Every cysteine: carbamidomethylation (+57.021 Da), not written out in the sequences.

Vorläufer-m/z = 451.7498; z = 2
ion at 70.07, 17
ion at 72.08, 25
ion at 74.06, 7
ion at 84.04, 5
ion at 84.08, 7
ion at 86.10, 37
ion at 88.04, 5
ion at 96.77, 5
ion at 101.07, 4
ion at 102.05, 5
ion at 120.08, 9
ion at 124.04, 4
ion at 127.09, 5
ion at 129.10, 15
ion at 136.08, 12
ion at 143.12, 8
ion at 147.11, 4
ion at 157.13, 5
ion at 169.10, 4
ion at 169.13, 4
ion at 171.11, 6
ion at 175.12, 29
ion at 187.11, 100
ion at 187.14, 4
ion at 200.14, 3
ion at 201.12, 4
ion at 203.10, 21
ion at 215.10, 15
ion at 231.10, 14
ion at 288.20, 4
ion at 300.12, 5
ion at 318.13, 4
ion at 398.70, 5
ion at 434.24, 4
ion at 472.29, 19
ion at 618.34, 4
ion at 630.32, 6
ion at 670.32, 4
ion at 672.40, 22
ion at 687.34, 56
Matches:
1. TESLPSIR - confident, 99%
Modified residues: none
Molecular formula: C38H67N11O14
Calculated monoisotopic mass: 901.4869 Da
Mass error: -2.0 ppm
Explained intensity: 37%
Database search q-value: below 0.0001
Neutral mass: 901.485 Da
Order not shown by the fragments: T1-E2, P5-S6
Fragment matches:
immonium L/I: 86.10
y1: 175.12
y6: 672.40
a2: 203.10
y4: 472.29
immonium P: 70.07
b2: 231.10
a1: 74.06
immonium E-H2O: 84.04
immonium E: 102.05
b3-H2O: 300.12
b3: 318.13
y2: 288.20

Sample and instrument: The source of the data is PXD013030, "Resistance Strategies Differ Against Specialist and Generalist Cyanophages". The sample: organism: Synechococcus; treatment: cyanophage infection. The enzyme used for digestion was trypsin. Recorded with HCD fragmentation (instrument: Q Exactive).